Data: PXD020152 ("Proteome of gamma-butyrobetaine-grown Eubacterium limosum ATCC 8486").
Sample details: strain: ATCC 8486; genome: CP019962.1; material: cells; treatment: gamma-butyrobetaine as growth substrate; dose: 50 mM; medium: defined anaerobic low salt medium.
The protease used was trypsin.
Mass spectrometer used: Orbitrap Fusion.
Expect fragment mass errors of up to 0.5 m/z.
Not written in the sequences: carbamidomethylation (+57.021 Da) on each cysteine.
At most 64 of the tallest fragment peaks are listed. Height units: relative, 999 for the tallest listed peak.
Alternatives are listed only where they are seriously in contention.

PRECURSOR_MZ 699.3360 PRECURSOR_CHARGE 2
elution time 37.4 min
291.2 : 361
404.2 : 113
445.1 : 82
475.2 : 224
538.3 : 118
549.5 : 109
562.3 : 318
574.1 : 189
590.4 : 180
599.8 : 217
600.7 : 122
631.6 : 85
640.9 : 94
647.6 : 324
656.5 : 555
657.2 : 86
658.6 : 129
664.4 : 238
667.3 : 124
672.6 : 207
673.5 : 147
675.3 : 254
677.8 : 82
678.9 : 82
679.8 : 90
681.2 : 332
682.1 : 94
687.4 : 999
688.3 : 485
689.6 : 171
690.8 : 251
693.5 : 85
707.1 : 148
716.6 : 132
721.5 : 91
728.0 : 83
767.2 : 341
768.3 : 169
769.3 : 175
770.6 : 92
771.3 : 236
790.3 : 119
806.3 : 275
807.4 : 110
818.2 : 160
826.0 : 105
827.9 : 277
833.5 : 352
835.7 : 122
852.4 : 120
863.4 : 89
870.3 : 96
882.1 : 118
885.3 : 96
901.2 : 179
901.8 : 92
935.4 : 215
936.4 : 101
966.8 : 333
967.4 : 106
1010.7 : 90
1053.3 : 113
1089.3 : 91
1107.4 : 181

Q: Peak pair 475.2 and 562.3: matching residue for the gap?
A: They sit 87.1 apart, and that matches serine (S) (residue mass 87.0).

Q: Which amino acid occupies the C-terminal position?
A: It is lysine (K).

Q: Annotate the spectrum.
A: y(3)+ = 291.2, y(6)+ = 562.3, y(8)+ = 806.3, y(7)+ = 675.3, y(5)+ = 475.2, y(9)+ = 935.4, b(5)-H2O+ = 574.1, b(10)+ = 1107.4, b(7)-H2O+ = 818.2, y(4)+ = 404.2, y(8)+ 13C = 807.4, y(9)+ 13C = 936.4, b(4)-H2O+ = 445.1

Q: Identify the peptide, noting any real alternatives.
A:
1. EDAFEMLSALSGK (99%)

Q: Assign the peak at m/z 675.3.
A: Peak m/z 675.3 -> y(7)+: the last 7 residues (LSALSGK), charge 1+.

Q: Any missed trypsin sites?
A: None were missed.

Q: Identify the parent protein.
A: dTTP/UTP pyrophosphatase (B2M23_05620, A0AAC9W2E4), residues 85 to 97 (not unique: other genes encoding it, 1).

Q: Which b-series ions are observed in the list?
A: b10.